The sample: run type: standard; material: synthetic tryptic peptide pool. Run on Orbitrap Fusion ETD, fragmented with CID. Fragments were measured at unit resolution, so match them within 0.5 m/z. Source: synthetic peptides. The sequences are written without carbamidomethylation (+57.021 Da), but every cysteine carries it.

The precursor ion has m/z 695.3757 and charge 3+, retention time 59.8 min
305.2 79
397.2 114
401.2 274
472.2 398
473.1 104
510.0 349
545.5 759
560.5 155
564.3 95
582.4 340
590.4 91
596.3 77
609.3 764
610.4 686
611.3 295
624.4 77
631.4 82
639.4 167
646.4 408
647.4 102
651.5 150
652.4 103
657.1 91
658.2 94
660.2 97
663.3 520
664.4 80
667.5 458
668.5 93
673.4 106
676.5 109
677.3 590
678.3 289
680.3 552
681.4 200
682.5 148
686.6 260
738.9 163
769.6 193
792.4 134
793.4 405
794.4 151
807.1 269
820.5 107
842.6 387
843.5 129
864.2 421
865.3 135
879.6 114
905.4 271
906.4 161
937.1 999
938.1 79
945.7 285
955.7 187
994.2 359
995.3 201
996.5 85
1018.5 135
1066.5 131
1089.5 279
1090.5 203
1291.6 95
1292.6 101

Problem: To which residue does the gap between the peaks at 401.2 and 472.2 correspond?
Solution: The residue mass of alanine (A) is 71.0, which matches the gap of 71.0.

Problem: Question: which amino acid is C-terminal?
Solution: R, arginine.

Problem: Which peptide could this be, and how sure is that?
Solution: PPYSYIALIAMAIAHAPER
Confidence in the match: high
Alternative assignments: none

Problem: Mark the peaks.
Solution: 609.3 is y5; 545.5 is b10^2+; 680.3 is y6; 663.3 is y18^3+ or y6-NH3; 864.2 is y16^2+ or y8; 646.4 is b12^2+; 793.4 is y7; 472.2 is y4; 842.6 is b16^2+; 994.2 is y18^2+; 510.0 is b9^2+; 945.7 is y17^2+; 1089.5 is b10; 401.2 is y3; 905.4 is b8; 807.1 is b15^2+; 1090.5 is b10 iso1; 681.4 is y6 iso1; 955.7 is b18^2+; 906.4 is b8 iso1; 794.4 is y7 iso1; 1018.5 is b9; 792.4 is b7; 1066.5 is y10; 820.5 is y15^2+; 673.4 is y13-H2O^2+; 473.1 is y4 iso1; 1292.6 is y12; 1291.6 is b12; 590.4 is y11^2+; 305.2 is y5^2+

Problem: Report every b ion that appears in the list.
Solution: b7, b8, b9, b10, b12, b15, b16 and b18.

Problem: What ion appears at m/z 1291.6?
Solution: The ion at m/z 1291.6 is b12, corresponding to the first 12 residues (PPYSYIALIAMA), charge 1+.